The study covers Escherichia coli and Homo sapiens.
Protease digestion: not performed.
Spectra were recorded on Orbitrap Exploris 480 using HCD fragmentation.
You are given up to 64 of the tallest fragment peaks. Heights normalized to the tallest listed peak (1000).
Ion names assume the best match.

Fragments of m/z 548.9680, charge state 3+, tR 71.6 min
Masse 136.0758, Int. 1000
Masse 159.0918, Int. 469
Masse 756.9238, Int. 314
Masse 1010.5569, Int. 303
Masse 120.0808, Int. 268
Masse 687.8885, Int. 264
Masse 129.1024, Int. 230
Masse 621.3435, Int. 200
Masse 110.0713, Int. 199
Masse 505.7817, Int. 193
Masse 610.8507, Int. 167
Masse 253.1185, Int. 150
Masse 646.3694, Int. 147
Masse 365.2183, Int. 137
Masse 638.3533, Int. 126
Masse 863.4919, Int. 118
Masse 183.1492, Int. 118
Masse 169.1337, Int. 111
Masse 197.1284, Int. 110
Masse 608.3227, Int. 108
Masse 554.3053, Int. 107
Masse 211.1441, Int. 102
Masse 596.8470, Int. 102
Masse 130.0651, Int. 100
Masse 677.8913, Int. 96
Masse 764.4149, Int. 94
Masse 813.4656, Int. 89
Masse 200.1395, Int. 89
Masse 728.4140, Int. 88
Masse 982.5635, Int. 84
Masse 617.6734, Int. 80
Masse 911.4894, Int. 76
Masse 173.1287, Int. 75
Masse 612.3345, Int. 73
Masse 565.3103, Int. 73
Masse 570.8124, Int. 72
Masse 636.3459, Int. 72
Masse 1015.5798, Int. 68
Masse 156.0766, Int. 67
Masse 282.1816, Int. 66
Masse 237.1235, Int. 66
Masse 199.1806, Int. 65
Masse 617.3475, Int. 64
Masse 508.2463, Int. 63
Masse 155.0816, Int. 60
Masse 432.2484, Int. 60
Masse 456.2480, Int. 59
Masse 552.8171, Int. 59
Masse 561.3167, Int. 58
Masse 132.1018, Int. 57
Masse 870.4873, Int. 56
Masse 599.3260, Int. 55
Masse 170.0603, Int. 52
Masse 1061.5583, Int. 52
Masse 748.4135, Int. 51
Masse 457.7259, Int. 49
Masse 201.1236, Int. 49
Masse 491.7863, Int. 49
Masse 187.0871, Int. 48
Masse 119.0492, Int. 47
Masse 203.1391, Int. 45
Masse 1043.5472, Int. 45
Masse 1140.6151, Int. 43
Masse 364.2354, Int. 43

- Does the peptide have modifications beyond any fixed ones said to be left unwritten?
  No, none.

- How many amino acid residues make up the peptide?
  It has 14 residues.

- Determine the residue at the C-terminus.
  Alanine [A].

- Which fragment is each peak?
  imm H (110.0713) | imm F (120.0808) | imm Y (136.0758) | a2 (169.1337) | int PL-CO (183.1492) | b2 (197.1284) | int PL (211.1441) | y2 (253.1185) | int PLA (282.1816) | b7²⁺ (432.2484) | b8²⁺ (505.7817) | b9²⁺ (554.3053) | b10²⁺ (610.8507) | b11²⁺ (646.3694) | b12-H2O²⁺ (687.8885) | y13-H2O²⁺ (764.4149) | b7 (863.4919) | a8 (982.5635) | b8 (1010.5569)

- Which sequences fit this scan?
  * VPYPRIHFPLATYA | 99%

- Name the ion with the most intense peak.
  m/z 136.0758 is assigned as imm Y, that is, the immonium ion of tyrosine.

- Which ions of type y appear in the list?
  y2.